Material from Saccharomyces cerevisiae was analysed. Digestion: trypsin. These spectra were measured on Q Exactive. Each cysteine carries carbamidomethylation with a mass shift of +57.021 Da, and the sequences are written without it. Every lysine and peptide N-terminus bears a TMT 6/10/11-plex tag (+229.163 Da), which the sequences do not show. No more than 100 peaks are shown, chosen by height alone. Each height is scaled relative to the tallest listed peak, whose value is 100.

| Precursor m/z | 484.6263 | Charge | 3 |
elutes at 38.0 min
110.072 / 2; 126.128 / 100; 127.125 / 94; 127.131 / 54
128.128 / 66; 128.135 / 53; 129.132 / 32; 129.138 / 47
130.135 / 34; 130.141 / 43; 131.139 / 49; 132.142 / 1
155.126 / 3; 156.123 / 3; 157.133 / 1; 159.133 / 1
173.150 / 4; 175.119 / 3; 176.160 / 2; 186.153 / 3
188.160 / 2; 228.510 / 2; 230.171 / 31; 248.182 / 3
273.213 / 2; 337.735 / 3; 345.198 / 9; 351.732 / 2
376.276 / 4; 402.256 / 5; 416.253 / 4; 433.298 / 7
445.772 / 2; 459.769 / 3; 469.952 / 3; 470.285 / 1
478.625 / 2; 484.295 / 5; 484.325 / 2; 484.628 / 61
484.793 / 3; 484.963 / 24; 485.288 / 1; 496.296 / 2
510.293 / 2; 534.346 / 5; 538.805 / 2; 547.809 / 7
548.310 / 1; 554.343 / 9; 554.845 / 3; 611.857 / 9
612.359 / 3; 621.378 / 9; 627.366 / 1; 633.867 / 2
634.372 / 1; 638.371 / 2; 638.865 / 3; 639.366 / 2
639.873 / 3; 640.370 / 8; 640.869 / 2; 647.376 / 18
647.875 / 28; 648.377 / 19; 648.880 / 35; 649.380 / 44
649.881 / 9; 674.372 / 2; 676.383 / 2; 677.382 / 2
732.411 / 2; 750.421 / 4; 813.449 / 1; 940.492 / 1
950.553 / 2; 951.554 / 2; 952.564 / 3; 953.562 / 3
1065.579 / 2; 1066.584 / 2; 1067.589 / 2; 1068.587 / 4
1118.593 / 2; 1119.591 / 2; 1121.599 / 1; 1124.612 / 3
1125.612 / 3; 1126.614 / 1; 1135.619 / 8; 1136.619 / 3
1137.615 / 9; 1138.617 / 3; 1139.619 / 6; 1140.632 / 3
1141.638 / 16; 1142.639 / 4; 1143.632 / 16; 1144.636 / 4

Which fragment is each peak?
376.276,y(1)
433.298,y(2)
534.346,y(3)
621.378,y(4)
750.421,y(5)
554.343,y(6)^2
345.198,b(1)
351.732,b(2)^2
416.253,b(3)^2
459.769,b(4)^2
510.293,b(5)^2
538.805,b(6)^2
732.411,y(5)-H2O
478.625,prec-H2O^3
484.628,prec^3
230.171,tag ion
126.128,reporter
127.125,reporter
127.131,reporter
128.128,reporter
128.135,reporter
129.132,reporter
129.138,reporter
130.135,reporter
130.141,reporter
131.139,reporter
132.142,reporter M+1
484.963,prec^3 M+1
554.845,y(6)^2 M+1

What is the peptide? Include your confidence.
1) DKESTGK: very high

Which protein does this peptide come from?
Myosin light chain 1 (MLC1, P53141), residues 94 to 100.

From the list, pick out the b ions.
b1, b2, b3, b4, b5 and b6.